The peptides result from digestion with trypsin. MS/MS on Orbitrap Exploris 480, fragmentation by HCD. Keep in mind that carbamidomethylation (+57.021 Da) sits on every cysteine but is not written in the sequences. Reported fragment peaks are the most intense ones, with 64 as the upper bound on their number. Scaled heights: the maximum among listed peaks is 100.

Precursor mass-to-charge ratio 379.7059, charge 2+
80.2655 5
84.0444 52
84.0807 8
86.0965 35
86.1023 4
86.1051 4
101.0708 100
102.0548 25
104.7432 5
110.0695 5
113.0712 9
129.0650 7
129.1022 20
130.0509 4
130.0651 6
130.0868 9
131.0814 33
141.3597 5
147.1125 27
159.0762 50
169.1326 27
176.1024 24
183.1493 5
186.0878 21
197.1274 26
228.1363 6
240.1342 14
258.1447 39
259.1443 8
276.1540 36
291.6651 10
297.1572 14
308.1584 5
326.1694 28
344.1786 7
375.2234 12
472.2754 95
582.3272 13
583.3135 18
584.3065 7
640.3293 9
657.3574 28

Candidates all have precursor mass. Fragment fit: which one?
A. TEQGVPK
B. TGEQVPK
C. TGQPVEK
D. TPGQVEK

C, that is, TGQPVEK. Matches among the b and y ions: 2 for A, 3 for B, 6 for C and 4 for D.

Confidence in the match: near certain
Marked peaks:
ion	m/z
imm E-H2O	84.04
imm K-NH3	84.08
imm Q	101.07
imm E	102.05
y1-H2O	129.10
y1-NH3	130.09
a2	131.08
y1	147.11
b2	159.08
internal PV-CO	169.13
internal GQ	186.09
internal PV	197.13
y2-H2O	258.14
y2	276.15
y5-H2O²⁺	291.67
internal PVE-H2O	308.16
internal PVE	326.17
y3	375.22
y4	472.28
y5-H2O	582.33
y5-NH3	583.31
y6-NH3	640.33
y6	657.36